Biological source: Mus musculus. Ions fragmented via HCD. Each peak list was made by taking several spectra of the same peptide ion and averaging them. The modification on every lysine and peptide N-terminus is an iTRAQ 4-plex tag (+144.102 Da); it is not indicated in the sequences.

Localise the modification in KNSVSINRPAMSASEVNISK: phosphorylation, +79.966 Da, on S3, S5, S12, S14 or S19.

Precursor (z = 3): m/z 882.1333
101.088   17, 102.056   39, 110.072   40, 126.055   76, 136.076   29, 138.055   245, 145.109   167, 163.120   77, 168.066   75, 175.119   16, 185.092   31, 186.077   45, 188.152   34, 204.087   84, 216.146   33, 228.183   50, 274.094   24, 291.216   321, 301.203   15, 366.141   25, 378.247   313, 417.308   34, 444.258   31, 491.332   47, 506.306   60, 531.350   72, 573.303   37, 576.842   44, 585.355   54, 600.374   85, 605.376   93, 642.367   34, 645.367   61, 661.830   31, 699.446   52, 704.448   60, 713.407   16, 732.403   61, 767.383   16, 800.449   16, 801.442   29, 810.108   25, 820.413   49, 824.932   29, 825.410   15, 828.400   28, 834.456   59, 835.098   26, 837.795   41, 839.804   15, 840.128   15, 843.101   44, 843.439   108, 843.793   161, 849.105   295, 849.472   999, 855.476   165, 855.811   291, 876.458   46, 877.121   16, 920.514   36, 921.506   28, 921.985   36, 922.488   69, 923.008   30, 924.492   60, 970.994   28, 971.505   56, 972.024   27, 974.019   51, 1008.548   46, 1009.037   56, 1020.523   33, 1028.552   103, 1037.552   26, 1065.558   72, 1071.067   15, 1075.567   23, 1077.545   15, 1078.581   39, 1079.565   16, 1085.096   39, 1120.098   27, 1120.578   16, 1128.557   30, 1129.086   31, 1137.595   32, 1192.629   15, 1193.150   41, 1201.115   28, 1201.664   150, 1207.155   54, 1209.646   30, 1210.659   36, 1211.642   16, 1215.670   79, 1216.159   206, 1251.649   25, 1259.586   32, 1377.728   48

With the modification at S3, the peptide reads KNS(ph)VSINRPAMSASEVNISK. y16++ at 924.492 and y17++ at 974.019 can be explained by S3 but not by S5. A fit to y16++ at 924.492, y17++ at 974.019 and y12 at 1377.728 is obtained with S3 and not with S12. The modification must be on S3, not on S14, to fit y16++ at 924.492, y17++ at 974.019 and y12 at 1377.728.

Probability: 90%
Other contenders: KNSVS(ph)INRPAMSASEVNISK (5%)
Identified fragments (best match): {"immonium E": 102.06, "tag ion": 145.11, "y1": 291.22, "y2": 378.25, "b1": 417.31, "y3": 491.33, "b2": 531.35, "b8-H3PO4++": 585.36, "b3-H3PO4": 600.37, "y4": 605.38, "b4-H3PO4": 699.45, "y5": 704.45, "p-H3PO4+++": 849.47, "p-NH3+++": 876.46, "y7": 920.51, "y7 iso1": 921.51, "b15-H3PO4++": 921.99, "b15-H3PO4++ iso1": 922.49, "y16++": 924.49, "b15++": 970.99, "b16-H3PO4++": 971.51, "y17++": 974.02, "y18-H3PO4++": 1008.55, "y18-H3PO4++ iso1": 1009.04, "b16++": 1020.52, "b17-H3PO4++": 1028.55, "y19-H3PO4++": 1065.56, "b17++": 1077.55, "y9": 1078.58, "b18-H3PO4++": 1085.10, "y10-NH3": 1192.63, "y10": 1209.65, "y10 iso1": 1210.66, "y10 iso2": 1211.64, "y12": 1377.73}